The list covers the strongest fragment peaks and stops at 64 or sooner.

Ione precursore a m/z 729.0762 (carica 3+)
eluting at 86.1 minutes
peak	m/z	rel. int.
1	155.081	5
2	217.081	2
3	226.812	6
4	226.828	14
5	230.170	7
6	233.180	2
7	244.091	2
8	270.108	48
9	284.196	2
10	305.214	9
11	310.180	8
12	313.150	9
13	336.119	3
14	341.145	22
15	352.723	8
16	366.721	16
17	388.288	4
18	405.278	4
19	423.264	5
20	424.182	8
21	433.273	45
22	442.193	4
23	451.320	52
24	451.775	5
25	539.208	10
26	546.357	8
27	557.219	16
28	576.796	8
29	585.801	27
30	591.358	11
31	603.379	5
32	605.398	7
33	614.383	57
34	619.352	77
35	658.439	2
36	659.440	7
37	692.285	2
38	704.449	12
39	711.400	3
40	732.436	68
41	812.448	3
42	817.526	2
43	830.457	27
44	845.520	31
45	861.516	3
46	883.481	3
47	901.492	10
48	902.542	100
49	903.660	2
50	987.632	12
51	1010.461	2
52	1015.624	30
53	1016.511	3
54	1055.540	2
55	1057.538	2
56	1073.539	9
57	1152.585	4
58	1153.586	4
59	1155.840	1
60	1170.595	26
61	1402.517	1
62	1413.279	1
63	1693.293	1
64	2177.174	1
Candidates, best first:
  (+304.21)-QWILGLPGDATDYK(+304.21), secure, 99%
Mods: a TMTpro tag on the N-terminus and a TMTpro tag on K14
Calculated mass: 2184.2076 Da
Mass error: -0.4 ppm
Intensity explained: 82%
Cleavages seen: 12 of 13
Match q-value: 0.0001
Neutral mass: 2184.207 Da
Labelled peaks:
| m/z | ion |
|---|---|
| 902.54 | b5+ |
| 619.35 | b2+ |
| 732.44 | b3+ |
| 614.38 | y2+ |
| 451.32 | y1+ |
| 270.11 | int PGD |
| 433.27 | b1+ |
| 845.52 | b4+ |
| 1015.62 | b6+ |
| 585.80 | y8++ |
| 830.46 | y4+ |
| 1170.60 | y8+ |
| 341.15 | int PGDA |
| 557.22 | int PGDATD |
| 987.63 | a6+ |
| 591.36 | a2+ |
| 901.49 | y5+ |
| 305.21 | cleaved tag |
| 1073.54 | y7+ |
| 576.80 | y8-H2O++ |
| 155.08 | int PG |
| 442.19 | int PGDAT |
| 1153.59 | y8-H2O+ iso1 |
| 405.28 | a1+ |
| 1152.59 | y8-H2O+ |
| 1016.51 | y6+ |
| 883.48 | y5-H2O+ |
| 812.45 | y4-H2O+ |
| 711.40 | y3-H2O+ |
| 817.53 | a4+ |
| 284.20 | int ILG |
| 1055.54 | y7-H2O+ |
| 217.08 | int TD |
| 244.09 | int GDA |

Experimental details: Digested with trypsin. Run on Orbitrap Fusion Lumos.